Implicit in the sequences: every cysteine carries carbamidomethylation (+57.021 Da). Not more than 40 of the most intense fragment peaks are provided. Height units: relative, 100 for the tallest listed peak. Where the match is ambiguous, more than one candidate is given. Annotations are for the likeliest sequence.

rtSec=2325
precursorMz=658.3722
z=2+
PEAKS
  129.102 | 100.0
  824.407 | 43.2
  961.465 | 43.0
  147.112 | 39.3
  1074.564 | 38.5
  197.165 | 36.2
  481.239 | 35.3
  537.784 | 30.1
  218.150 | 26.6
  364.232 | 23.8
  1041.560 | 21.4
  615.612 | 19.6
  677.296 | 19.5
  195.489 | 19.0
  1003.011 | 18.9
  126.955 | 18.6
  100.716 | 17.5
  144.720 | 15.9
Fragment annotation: 147.11 is y1+ +K, 218.15 is y2+ +A, 824.41 is y8+, 961.47 is y9+ +H, 481.24 is y9++, 1074.56 is y10+ +I, 537.78 is y10++, 129.10 is y1-H2O+, 364.23 is int. IIH
Best hit: KIIHDALSGYAK
P(correct): 90%
PTMs: none
Molecular formula: C60H98N16O17
Monoisotopic mass: 1314.7296 Da
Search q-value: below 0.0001
Source protein: RNA-binding protein KhpB (khpB, A0ABM5M374)

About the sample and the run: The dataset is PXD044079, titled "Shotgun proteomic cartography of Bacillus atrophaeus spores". The sample was prepared from Bacillus atrophaeus ATCC 9372. Enzyme: trypsin. The instrument used was Q Exactive HF.